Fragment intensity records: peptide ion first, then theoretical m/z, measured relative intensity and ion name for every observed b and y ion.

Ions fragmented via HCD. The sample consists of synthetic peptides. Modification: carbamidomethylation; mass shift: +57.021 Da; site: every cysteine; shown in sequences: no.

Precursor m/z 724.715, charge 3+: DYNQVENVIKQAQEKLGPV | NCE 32
118.086 = 10 "y1"
215.139 = 82 "y2"
272.160 = 29 "y3"
279.098 = 51 "b2"
385.245 = 14 "y4"
385.724 = 4 "y7 2+"
393.140 = 27 "b3"
513.340 = 26 "y5"
521.199 = 31 "b4"
549.319 = 39 "y10 2+"
605.861 = 27 "y11 2+"
620.267 = 10 "b5"
642.382 = 28 "y6"
655.396 = 10 "y12 2+"
712.417 = 32 "y13 2+"
770.441 = 26 "y7"
776.938 = 100 "y14 2+"
826.473 = 92 "y15 2+"
841.478 = 33 "y8"
890.502 = 23 "y16 2+"
947.523 = 39 "y17 2+"
962.421 = 6 "b8"
969.536 = 22 "y9"
1097.631 = 15 "y10"
1210.715 = 11 "y11"

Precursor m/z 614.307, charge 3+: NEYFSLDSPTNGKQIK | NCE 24
147.113 = 8 "y1"
244.093 = 45 "b2"
260.197 = 2 "y2"
407.156 = 29 "b3"
443.261 = 5 "y8 2+"
486.777 = 15 "y9 2+"
544.291 = 17 "y10 2+"
554.225 = 2 "b4"
600.833 = 22 "y11 2+"
644.349 = 57 "y12 2+"
687.415 = 1 "y6"
717.883 = 80 "y13 2+"
799.415 = 100 "y14 2+"
847.905 = 1 "b15 2+"
863.936 = 8 "y15 2+"
885.515 = 7 "y8"
972.547 = 5 "y9"
1087.574 = 4 "y10"
1287.690 = 2 "y12"

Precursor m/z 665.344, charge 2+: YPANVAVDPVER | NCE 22
175.119 = 8 "y1"
261.123 = 19 "b2"
304.162 = 2 "y2"
332.160 = 17 "b3"
403.230 = 1 "y3"
442.745 = 1 "y8 2+"
446.203 = 14 "b4"
499.767 = 1 "y9 2+"
500.283 = 100 "y4"
535.285 = 3 "y10 2+"
545.272 = 47 "b5"
583.812 = 61 "y11 2+"
615.310 = 31 "y5"
616.309 = 21 "b6"
714.378 = 27 "y6"
715.377 = 19 "b7"
785.415 = 80 "y7"
830.404 = 47 "b8"
884.484 = 15 "y8"
998.527 = 16 "y9"
1026.526 = 1 "b10"
1069.564 = 18 "y10"
1155.568 = 2 "b11"
1166.616 = 1 "y11"

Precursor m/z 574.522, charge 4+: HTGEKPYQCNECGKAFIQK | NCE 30
147.113 = 87 "y1"
239.114 = 80 "b2"
268.166 = 8 "y4 2+"
275.171 = 19 "y2"
388.255 = 12 "y3"
407.198 = 11 "b7 2+"
425.178 = 22 "b4"
448.859 = 10 "b11 3+"
471.227 = 8 "b8 2+"
476.258 = 33 "y8 2+"
535.324 = 20 "y4"
553.273 = 35 "b5"
581.604 = 67 "y14 3+"
587.587 = 25 "b15 3+"
606.361 = 68 "y5"
608.264 = 27 "b10 2+"
636.610 = 37 "b16 3+"
672.786 = 37 "b11 2+"
674.305 = 41 "b17 3+"
677.816 = 31 "y11 2+"
686.324 = 69 "y17 3+"
716.991 = 29 "b18 3+"
720.007 = 100 "y18 3+"
741.845 = 28 "y12 2+"
752.801 = 17 "b12 2+"
781.312 = 36 "b13 2+"
791.477 = 23 "y7"
823.377 = 14 "y13 2+"
845.359 = 15 "b14 2+"
871.903 = 58 "y14 2+"
954.412 = 15 "b16 2+"

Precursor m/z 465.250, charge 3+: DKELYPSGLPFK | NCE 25
147.113 = 6 "y1"
196.121 = 2 "y3 2+"
244.129 = 5 "b2"
294.181 = 3 "y2"
325.163 = 2 "b5 2+"
373.172 = 6 "b3"
373.216 = 100 "y7 2+"
391.234 = 34 "y3"
454.747 = 3 "y8 2+"
486.256 = 60 "b4"
502.258 = 1 "b9 2+"
504.318 = 3 "y4"
561.340 = 20 "y5"
648.372 = 41 "y6"
649.319 = 43 "b5"
745.424 = 53 "y7"
890.425 = 4 "b8"

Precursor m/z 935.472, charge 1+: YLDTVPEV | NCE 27
247.129 = 3 "y2"
277.155 = 13 "b2"
344.182 = 100 "y3"
392.182 = 20 "b3"
443.250 = 6 "y4"
493.229 = 25 "b4"
592.298 = 15 "b5"

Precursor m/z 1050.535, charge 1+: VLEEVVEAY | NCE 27
182.081 = 3 "y1"
213.160 = 16 "b2"
253.118 = 5 "y2"
342.202 = 21 "b3"
382.161 = 3 "y3"
471.245 = 100 "b4"
481.229 = 5 "y4"
570.313 = 88 "b5"
580.298 = 2 "y5"
669.382 = 24 "b6"
709.340 = 1 "y6"
798.424 = 12 "b7"
838.383 = 1 "y7"
869.461 = 7 "b8"

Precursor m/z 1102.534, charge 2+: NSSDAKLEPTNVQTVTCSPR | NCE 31
202.082 = 19 "b2"
272.172 = 14 "y2"
404.141 = 21 "b4"
475.178 = 24 "b5"
620.282 = 20 "y5"
716.357 = 41 "b7"
719.350 = 9 "y6"
845.400 = 50 "b8"
948.457 = 17 "y8"
1359.669 = 100 "y12"
1488.711 = 28 "y13"
1601.795 = 14 "y14"

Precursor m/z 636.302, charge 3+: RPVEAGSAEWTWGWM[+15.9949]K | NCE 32
147.113 = 37 "y1"
294.148 = 20 "y2"
480.228 = 9 "y3"
537.249 = 42 "y4"
542.265 = 6 "b10 2+"
553.309 = 27 "b5"
592.788 = 7 "b11 2+"
610.331 = 16 "b6"
697.363 = 25 "b7"
723.328 = 37 "y5"
768.400 = 35 "b8"
824.376 = 37 "y6"
880.896 = 7 "b15 2+"
897.442 = 100 "b9"
1010.455 = 19 "y7"
1083.522 = 9 "b10"
1139.498 = 7 "y8"
1184.569 = 6 "b11"

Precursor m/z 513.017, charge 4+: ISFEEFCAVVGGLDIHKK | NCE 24
147.113 = 4 "y1"
201.123 = 7 "b2"
263.179 = 2 "y4 2+"
275.208 = 4 "y2"
322.863 = 6 "y9 3+"
348.192 = 1 "b3"
355.885 = 4 "y10 3+"
377.235 = 1 "y6 2+"
379.564 = 1 "y11 3+"
405.745 = 6 "y7 2+"
412.267 = 2 "y3"
432.908 = 11 "y12 3+"
434.256 = 59 "y8 2+"
477.234 = 4 "b4"
481.931 = 5 "y13 3+"
483.790 = 100 "y9 2+"
525.351 = 5 "y4"
533.324 = 44 "y10 2+"
568.843 = 67 "y11 2+"
606.277 = 19 "b5"
616.982 = 5 "y16 3+"
640.378 = 4 "y5"
648.858 = 30 "y12 2+"
722.392 = 4 "y13 2+"
753.345 = 8 "b6"
753.462 = 1 "y6"
786.914 = 5 "y14 2+"
810.483 = 2 "y7"
851.435 = 6 "y15 2+"
867.505 = 17 "y8"
913.376 = 2 "b7"
966.573 = 7 "y9"
984.413 = 11 "b8"
1065.641 = 1 "y10"
1083.482 = 3 "b9"

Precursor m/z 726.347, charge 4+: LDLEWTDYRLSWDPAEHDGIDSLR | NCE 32
175.119 = 18 "y1"
229.118 = 42 "b2"
288.203 = 5 "y2"
342.202 = 14 "b3"
375.235 = 13 "y3"
456.730 = 20 "y8 2+"
471.245 = 7 "b4"
490.262 = 4 "y4"
521.252 = 9 "y9 2+"
556.770 = 5 "y10 2+"
605.297 = 100 "y11 2+"
660.367 = 18 "y6"
662.810 = 4 "y12 2+"
677.329 = 19 "y17 3+"
749.354 = 16 "y19 3+"
775.394 = 21 "y7"
811.380 = 33 "y20 3+"
854.395 = 19 "y21 3+"
873.399 = 6 "b7"
892.089 = 11 "y22 3+"
895.923 = 12 "b14 2+"
912.453 = 14 "y8"
930.432 = 11 "y23 3+"
931.441 = 10 "b15 2+"

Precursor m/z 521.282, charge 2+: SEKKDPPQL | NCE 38
132.102 = 17 "y1"
217.082 = 35 "b2"
260.160 = 14 "y2"
343.179 = 21 "b6 2+"
345.177 = 5 "b3"
357.213 = 36 "y3"
391.706 = 20 "b7 2+"
413.245 = 6 "y7 2+"
454.266 = 100 "y4"
455.735 = 11 "b8 2+"
473.272 = 12 "b4"
569.293 = 5 "y5"
588.299 = 64 "b5"
685.352 = 30 "b6"
697.388 = 11 "y6"
782.404 = 3 "b7"
825.483 = 12 "y7"
910.463 = 6 "b8"

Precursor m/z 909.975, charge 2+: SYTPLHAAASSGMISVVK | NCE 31
147.113 = 94 "y1"
246.181 = 52 "y2"
251.103 = 39 "b2"
432.282 = 35 "y4"
629.335 = 100 "y13 2+"
699.346 = 42 "b6"
734.403 = 72 "y15 2+"
866.459 = 34 "y17 2+"
907.492 = 44 "y9"
912.457 = 43 "b9"
1049.566 = 76 "y11"
1120.603 = 73 "y12"
1257.662 = 44 "y13"
1274.583 = 45 "b13"

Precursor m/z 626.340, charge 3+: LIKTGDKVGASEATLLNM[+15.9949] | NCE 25
166.053 = 100 "y1"
227.175 = 13 "b2"
280.096 = 95 "y2"
355.270 = 3 "b3"
393.180 = 17 "y3"
428.269 = 1 "b8 2+"
456.318 = 3 "b4"
492.298 = 1 "b10 2+"
506.264 = 3 "y4"
535.814 = 1 "b11 2+"
600.335 = 4 "b12 2+"
607.312 = 2 "y5"
628.366 = 4 "b6"
635.854 = 12 "b13 2+"
686.378 = 63 "b14 2+"
742.920 = 88 "b15 2+"
756.461 = 3 "b7"
799.462 = 50 "b16 2+"
825.922 = 2 "y16 2+"
856.483 = 40 "b17 2+"
912.551 = 1 "b9"
983.588 = 3 "b10"
1070.620 = 1 "b11"
1199.663 = 1 "b12"
1270.700 = 2 "b13"
1371.748 = 4 "b14"
1484.832 = 1 "b15"